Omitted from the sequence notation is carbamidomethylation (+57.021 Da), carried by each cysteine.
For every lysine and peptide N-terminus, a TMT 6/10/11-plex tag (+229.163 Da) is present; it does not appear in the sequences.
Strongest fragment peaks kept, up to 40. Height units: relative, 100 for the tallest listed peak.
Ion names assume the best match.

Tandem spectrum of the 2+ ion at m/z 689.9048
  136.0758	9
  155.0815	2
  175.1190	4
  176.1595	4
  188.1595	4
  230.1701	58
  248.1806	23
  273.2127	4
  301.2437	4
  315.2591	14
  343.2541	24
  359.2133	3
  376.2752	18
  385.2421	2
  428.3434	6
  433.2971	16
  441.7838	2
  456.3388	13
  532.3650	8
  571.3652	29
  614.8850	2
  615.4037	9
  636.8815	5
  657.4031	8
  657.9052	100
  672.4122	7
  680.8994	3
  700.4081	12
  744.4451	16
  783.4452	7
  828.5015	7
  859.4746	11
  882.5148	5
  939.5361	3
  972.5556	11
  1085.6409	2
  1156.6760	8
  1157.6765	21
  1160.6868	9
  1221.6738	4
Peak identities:
ion	m/z
p-CH4SO++	657.9052
whole tag	230.1701
b3	571.3652
b1	343.2541
y1	376.2752
y2	433.2971
y5-CH4SO	744.4451
a1	315.2591
b2	456.3388
b4	700.4081
y7-CH4SO	972.5556
y6-CH4SO	859.4746
y4-CH4SO	615.4037
y3	532.3650
b5-CH4SO	783.4452
a4	672.4122
a2	428.3434
b6-CH4SO	882.5148
b7-CH4SO	939.5361
p-H2O++	680.8994
Call: LIDEM[+15.9949]VGK [99%]
Modifications: oxidation on M5
Chemical formula: C55[13C]8H109N11[15N]2O18S
Share of listed intensity explained: 75%
Backbone bonds with an ion: 7 of 7
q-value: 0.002
From protein: Protein XRP2 (RP2, O75695)
Position in protein: 253-260

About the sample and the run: The specimen is from Homo sapiens. Recorded for this sample: material: lung tissue; clinical group: never-smoker lung adenocarcinoma without EGFR or ALK alteration; extract: tryptic peptides, high-pH reversed-phase fraction, global proteome; fraction: 23. Proteolytic enzyme: trypsin. Instrument: Q Exactive (fragmentation by HCD).